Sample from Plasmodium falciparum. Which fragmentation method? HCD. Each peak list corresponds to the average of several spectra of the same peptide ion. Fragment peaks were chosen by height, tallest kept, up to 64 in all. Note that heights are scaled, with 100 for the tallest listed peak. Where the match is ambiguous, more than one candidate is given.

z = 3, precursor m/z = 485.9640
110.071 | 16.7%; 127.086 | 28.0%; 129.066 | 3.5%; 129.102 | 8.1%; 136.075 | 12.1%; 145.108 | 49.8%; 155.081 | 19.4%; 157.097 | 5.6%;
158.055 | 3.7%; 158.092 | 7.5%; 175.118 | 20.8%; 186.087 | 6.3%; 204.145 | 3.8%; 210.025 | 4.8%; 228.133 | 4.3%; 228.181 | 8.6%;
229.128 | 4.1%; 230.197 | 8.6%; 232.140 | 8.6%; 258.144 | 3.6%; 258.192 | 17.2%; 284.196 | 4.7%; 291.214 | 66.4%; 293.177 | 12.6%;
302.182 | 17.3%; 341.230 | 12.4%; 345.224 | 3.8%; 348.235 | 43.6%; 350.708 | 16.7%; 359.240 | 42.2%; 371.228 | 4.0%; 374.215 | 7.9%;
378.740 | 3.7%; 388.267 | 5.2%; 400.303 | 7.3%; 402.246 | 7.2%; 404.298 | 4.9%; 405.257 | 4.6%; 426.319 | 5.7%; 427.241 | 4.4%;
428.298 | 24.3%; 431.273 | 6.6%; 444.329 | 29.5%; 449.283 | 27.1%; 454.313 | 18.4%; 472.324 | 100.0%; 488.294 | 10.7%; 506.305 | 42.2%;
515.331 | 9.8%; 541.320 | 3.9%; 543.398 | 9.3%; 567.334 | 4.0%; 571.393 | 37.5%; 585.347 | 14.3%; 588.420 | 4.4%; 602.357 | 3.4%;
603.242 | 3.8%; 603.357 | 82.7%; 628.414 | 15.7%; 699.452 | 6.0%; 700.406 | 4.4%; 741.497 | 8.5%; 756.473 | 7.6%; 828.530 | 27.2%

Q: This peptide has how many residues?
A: Number of residues: 12.

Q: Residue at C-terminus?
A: The residue is lysine (K).

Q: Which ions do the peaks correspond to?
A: 472.324 b3; 603.357 y5; 291.214 y1; 145.108 whole tag; 348.235 y2; 506.305 y4; 359.240 b2; 571.393 b4; 444.329 a3; 127.086 GP-CO internal; 449.283 y3; 155.081 GP internal; 454.313 b3-H2O; 302.182 y5 2+; 258.192 b1; 350.708 y6 2+; 585.347 y5-H2O; 293.177 y5-H2O 2+; 341.230 b2-H2O; 488.294 y4-H2O; 543.398 a4; 230.197 a1; 756.473 b6; 158.092 QG-CO internal; 431.273 y3-H2O; 186.087 QG internal; 699.452 b5; 700.406 y6; 228.133 VQ internal

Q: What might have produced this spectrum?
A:
  (itraq4)-LTLVQGPPGTGK(itraq4), 0.99

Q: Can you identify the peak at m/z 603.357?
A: mz=603.357; ion=y5; description=the last 5 residues (PGTGK), charge 1+

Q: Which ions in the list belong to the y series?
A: y1, y2, y3, y4, y5 and y6.

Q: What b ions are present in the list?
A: b1, b2, b3, b4, b5 and b6.